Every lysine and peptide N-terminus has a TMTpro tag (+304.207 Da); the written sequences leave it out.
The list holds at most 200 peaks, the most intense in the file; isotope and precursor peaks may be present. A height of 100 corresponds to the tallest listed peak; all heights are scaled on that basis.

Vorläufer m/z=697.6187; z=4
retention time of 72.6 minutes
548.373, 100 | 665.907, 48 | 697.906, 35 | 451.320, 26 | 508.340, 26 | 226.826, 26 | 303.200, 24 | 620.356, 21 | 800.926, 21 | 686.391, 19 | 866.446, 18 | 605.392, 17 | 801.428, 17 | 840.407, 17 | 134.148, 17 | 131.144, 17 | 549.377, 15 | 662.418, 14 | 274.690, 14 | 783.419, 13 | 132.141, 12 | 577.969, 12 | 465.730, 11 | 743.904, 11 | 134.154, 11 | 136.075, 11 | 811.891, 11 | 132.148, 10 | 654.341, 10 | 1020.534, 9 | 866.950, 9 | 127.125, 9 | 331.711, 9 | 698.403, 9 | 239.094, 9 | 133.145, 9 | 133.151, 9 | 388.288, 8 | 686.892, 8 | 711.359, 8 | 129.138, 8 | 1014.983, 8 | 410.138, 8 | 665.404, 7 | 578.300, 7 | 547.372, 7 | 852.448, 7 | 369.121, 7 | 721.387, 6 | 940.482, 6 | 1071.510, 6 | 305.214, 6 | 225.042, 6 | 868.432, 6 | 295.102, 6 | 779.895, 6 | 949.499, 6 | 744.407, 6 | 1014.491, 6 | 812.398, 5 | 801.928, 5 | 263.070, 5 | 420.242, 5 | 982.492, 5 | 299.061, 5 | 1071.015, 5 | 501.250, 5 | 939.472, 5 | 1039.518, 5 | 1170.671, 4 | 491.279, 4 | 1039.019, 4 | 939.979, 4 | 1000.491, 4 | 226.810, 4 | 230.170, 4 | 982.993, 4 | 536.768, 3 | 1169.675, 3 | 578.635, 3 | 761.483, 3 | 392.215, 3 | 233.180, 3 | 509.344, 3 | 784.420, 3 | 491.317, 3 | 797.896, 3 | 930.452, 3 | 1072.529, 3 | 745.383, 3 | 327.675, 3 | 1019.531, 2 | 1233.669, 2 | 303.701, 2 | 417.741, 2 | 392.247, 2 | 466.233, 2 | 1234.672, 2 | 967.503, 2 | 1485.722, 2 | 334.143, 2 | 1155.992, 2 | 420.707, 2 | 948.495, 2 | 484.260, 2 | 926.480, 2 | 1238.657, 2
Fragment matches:
y1	451.32
y2	548.37
y2 2+	274.69
b1	420.24
b2	491.28
b3	654.34
b4	711.36
b5	840.41
b6	939.47
b7 2+	686.39
b8 2+	743.90
b9 2+	800.93
b10 2+	866.45
b13 2+	1071.02
a1	392.25
int FM(ox)D	410.14
imm(Y)	136.08
tag ion	305.21
tag reporter	127.13
tag reporter	129.14
tag reporter	131.14
tag reporter	132.14
tag reporter	132.15
tag reporter	133.15
tag reporter	133.15
tag reporter	134.15
tag reporter	134.15
y2 13C	549.38
b7 2+ 13C	686.89
b8 2+ 13C	744.41
b9 2+ 13C	801.43
b9 2+ 13C2	801.93
b10 2+ 13C	866.95
b13 2+ 13C	1071.51
Likeliest peptide: DAYGEVKDNMFM(ox)DVPK - 0.95
Molecular formula: C105[13C]21H198N22[15N]6O37S2
Calculated monoisotopic mass: 2786.4441 Da
Cleavages seen: 13 of 15
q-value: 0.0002
Observed mass: 2786.446 Da

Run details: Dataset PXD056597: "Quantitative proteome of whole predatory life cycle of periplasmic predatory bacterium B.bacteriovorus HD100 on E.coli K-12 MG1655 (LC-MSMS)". organism=Bdellovibrio bacteriovorus HD100. Cell pellets boiled in SDS/DTT, SP3 cleanup, trypsin digestion, TMTpro 18-plex labelling with pooled reference, high-pH reversed-phase prefractionation into 9 pools, nano-LC C18 DDA on Orbitrap with HCD. Sample conditions: strain: HD100 and K-12 MG1655; material: cell pellet; genotype: wild type; medium: Ca/HEPES buffer. Protease for the digest: trypsin. The measurements were made on Orbitrap Fusion Lumos.